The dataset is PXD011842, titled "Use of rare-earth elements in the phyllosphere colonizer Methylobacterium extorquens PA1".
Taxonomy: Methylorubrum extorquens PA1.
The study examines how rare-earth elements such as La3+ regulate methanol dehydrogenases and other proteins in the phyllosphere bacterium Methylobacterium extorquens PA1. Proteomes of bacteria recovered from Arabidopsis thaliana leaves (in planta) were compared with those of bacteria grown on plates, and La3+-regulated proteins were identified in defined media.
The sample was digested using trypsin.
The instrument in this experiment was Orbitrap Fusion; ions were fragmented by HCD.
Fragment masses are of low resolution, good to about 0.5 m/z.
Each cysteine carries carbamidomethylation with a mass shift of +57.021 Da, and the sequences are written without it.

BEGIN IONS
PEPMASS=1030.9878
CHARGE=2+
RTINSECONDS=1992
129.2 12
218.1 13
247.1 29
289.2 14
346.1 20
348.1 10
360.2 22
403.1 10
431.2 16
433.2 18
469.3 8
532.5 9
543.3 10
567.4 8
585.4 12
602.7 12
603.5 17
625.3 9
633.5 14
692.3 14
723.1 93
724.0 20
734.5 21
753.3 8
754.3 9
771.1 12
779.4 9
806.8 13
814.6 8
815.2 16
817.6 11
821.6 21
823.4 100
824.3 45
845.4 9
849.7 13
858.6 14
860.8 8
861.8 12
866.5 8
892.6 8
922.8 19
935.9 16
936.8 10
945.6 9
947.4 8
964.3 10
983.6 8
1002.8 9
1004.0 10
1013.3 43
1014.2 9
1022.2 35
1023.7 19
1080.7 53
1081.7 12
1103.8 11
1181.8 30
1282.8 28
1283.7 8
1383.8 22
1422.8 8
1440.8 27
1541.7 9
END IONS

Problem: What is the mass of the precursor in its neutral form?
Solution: From (m/z − 1.00728) × 2 we get 2059.961 Da.

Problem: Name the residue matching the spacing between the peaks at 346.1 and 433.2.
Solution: The spacing comes out at 87.1. That corresponds to serine (S), residue mass 87.0.

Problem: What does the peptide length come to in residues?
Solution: 22 residues.

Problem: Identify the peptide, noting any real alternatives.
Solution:
- MDVSSTGTTTGTTSTTTAAAAK (prob. 0.99)

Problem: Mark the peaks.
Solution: 218.1 y2 +AK; 289.2 y3 +A; 360.2 y4 +A; 431.2 y5 +A; 532.5 y6 +T; 633.5 y7 +T; 734.5 y8 +T; 821.6 y9 +S; 922.8 y10 +T; 1023.7 y11 +T; 1080.7 y12 +G; 1181.8 y13 +T; 1282.8 y14 +T; 1383.8 y15 +T; 1440.8 y16 +G; 1541.7 y17 +T; 815.2 y18^2 +S; 858.6 y19^2 +S; 247.1 b2 +MD; 346.1 b3 +V; 433.2 b4 +S; 779.4 b8; 129.2 y1-H2O; 1422.8 y16-H2O; 603.5 b6-H2O; 1022.2 prec-H2O^2; 1081.7 y12+i; 1283.7 y14+i

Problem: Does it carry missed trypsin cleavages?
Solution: No, none.